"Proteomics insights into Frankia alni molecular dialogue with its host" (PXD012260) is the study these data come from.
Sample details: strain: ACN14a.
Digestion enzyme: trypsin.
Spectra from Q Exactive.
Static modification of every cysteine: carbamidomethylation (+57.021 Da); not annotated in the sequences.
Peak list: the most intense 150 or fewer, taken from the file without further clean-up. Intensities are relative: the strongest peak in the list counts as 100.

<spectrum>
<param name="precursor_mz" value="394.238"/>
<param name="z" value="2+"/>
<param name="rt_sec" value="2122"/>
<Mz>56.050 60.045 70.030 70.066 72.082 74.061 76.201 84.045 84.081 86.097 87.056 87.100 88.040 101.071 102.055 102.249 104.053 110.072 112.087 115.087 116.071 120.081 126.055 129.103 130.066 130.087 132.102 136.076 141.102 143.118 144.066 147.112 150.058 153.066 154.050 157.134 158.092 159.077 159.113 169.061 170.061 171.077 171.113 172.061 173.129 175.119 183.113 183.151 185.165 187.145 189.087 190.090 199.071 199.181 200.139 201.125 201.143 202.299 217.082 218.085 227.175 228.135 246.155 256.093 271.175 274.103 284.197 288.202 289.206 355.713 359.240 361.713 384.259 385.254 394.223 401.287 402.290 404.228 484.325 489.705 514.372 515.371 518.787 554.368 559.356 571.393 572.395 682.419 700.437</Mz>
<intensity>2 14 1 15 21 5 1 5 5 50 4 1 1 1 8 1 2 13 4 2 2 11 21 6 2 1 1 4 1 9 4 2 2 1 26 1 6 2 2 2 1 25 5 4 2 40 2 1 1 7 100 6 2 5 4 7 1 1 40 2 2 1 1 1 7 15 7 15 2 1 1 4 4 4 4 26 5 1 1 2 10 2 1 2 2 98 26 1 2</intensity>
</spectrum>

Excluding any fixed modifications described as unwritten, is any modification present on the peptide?
Negative.

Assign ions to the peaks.
a2 = 189.087 | y5 = 571.393 | imm. L/I = 86.097 | b2 = 217.082 | y1 = 175.119 | y3 = 401.287 | y5 M+1 = 572.395 | b3 = 274.103 | y2 = 288.202 | a1 = 60.045 | y4 = 514.372 | int GL-28 = 143.118 | imm. E = 102.055 | y2-17 = 271.175 | int GLL = 284.197 | y1-17 = 158.092 | a2 M+1 = 190.090 | imm. E-18 = 84.045 | int GL = 171.113 | int LL-28 = 199.181 | y3 M+1 = 402.290 | y3-17 = 384.259 | imm. R-17 = 112.087 | b2 M+1 = 218.085 | y5-17 = 554.368 | b2-18 = 199.071 | int LL = 227.175 | y2 M+1 = 289.206 | y4 M+1 = 515.371 | y6 = 700.437 | b3-18 = 256.093 | imm. L/I M+1 = 87.100 | y6-18 = 682.419

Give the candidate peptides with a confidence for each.
1. SEGLLLR (prob. 99%)

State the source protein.
ATP-dependent helicase (FRAAL3782, Q0RJ87), residues 654 to 660.

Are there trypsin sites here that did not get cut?
No missed cleavages.

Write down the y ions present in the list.
y1, y2, y3, y4, y5 and y6.